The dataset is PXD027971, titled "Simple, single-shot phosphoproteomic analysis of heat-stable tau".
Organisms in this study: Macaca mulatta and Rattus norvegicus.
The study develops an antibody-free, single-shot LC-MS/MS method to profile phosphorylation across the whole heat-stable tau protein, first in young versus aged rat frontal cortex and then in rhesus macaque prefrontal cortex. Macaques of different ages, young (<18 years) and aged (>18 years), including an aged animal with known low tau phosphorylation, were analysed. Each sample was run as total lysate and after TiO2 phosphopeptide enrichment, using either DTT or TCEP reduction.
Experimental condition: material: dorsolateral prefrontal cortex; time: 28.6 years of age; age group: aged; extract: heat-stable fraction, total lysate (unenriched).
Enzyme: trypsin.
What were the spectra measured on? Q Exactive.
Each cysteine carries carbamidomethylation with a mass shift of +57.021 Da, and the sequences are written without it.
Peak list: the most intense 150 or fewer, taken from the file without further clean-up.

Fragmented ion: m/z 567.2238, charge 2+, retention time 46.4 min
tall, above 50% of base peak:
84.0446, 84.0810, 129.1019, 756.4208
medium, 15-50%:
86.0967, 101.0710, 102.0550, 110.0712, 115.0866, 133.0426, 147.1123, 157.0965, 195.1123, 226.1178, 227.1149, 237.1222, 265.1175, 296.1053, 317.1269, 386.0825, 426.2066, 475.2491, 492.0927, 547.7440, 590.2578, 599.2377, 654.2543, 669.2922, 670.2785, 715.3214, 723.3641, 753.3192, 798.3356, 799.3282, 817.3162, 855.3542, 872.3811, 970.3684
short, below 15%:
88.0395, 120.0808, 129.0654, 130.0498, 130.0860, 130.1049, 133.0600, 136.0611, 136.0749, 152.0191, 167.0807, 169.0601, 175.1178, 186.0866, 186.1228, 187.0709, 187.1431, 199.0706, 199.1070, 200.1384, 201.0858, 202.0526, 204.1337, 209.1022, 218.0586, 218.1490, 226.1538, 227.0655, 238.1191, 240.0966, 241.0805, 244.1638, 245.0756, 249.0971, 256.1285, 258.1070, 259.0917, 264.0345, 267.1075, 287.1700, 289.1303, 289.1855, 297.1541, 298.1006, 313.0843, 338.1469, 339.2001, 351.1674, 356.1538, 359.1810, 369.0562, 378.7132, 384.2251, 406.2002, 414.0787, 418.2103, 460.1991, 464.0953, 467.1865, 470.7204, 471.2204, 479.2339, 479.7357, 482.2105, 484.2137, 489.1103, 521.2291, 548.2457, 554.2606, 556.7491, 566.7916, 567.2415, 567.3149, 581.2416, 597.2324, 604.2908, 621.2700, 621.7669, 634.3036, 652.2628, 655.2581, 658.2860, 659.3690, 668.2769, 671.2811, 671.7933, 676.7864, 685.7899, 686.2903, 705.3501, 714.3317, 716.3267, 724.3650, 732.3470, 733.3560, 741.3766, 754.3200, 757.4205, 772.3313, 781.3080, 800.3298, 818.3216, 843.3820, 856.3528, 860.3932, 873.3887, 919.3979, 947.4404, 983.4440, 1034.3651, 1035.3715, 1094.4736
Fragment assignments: 147.11 y1, 204.13 y2, 351.17 y3, 482.21 y4, 597.23 y5, 654.25 y6, 817.32 y7, 1034.37 y9, 157.10 b2, 317.13 b3, 130.09 y1-NH3, 186.12 y2-H2O, 287.17 y3-CH4SO, 418.21 y4-CH4SO, 590.26 y6-CH4SO, 753.32 y7-CH4SO, 970.37 y9-CH4SO, 129.10 a2, 289.13 a3, 84.08 imm K-NH3, 88.04 imm D, 133.04 imm C(cam), 136.07 imm Y, 130.10 a2 13C, 655.26 y6 13C, 754.32 y7-CH4SO 13C, 818.32 y7 13C, 1035.37 y9 13C
Peptide candidates: {"VGCYGDMM[+15.9949]GK": 0.95, "VGCYGDM[+15.9949]MGK": 0.05}
These differ only in where the modification sits.
Modified residues: oxidation on M8
Formula: C45H72N12O16S3
Precursor mass error: -1.8 ppm
Intensity explained: 27%
Bond coverage: 9 of 9
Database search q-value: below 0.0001
Measured neutral mass: 1132.433 Da